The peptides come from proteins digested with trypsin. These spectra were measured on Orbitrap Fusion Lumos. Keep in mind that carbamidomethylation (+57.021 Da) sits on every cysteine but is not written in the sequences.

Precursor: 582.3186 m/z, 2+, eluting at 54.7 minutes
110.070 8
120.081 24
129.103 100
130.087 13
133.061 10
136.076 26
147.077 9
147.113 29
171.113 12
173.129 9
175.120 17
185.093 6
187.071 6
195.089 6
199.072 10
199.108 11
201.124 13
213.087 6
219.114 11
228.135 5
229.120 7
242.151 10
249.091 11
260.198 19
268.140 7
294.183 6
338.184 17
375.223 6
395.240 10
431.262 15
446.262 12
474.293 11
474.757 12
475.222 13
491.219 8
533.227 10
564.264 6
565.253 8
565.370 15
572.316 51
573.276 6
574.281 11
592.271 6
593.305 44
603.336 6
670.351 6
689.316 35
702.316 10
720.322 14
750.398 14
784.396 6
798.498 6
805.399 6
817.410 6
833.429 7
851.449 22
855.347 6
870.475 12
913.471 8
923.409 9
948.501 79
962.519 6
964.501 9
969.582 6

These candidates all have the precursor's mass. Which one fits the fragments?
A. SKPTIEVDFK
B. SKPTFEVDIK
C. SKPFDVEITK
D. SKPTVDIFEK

Best fit: B
A count of matched b and y ions gives 6 for A, 9 for B, 4 for C and 5 for D.

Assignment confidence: almost certain, 99%
Marked peaks:
129.103 y1-H2O
948.501 y8
689.316 int(PTFEVD)
147.113 y1
120.081 immonium F
851.449 y7
260.198 y2
750.398 y6
475.222 int(PTFE)
130.087 y1-NH3
474.757 y8²⁺
199.108 b2-NH3
474.293 y4
603.336 y5
375.223 y3